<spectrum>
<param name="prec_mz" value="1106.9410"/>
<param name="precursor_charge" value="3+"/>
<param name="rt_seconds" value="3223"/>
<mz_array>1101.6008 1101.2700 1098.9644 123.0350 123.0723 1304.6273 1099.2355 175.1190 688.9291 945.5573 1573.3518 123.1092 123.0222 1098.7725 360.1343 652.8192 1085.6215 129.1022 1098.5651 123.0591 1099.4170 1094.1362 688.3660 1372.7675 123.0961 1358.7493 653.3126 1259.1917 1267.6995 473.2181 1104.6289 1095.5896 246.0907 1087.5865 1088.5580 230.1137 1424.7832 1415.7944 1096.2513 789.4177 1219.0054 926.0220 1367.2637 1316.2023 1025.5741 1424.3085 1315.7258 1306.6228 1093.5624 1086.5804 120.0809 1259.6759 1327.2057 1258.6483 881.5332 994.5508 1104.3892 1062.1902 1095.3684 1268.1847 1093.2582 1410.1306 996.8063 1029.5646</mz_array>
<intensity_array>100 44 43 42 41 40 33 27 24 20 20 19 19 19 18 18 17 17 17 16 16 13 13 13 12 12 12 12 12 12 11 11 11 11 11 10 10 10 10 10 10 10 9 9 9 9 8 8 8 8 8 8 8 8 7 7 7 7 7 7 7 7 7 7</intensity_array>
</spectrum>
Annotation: 175.1190 y1 +R, 688.9291 y12^2, 945.5573 y16^2, 1367.2637 y24^2, 246.0907 b2 +MN, 360.1343 b3 +N, 473.2181 b4 +L, 994.5508 y17-17^2, 1358.7493 y24-17^2, 1101.2700 precursor-17^3, 1101.6008 precursor-17^3+i
First choice: MNNLLSIEQLTGDEIRDLLALGHRLKAER
Reliability: fairly confident
Modifications: none
Formula: C142H244N44O45S
Precursor mass error: +4.0 ppm
Explained intensity: 28%
Bonds covered: 7 of 28
Protein match: Ornithine carbamoyltransferase (arcB, B2UML6)
Residues: 1-29
Protein's organism: Akkermansia muciniphila

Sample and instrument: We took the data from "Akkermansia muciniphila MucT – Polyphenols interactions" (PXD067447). Sample species: Akkermansia muciniphila ATCC BAA-835. Sample conditions: strain: MucT (ATCC BAA-835); material: cells; medium: basal medium; treatment: vehicle control; time: 21 h. The proteins underwent trypsin digestion. Instrument used: Orbitrap Exploris 480. Fragmentation used: HCD.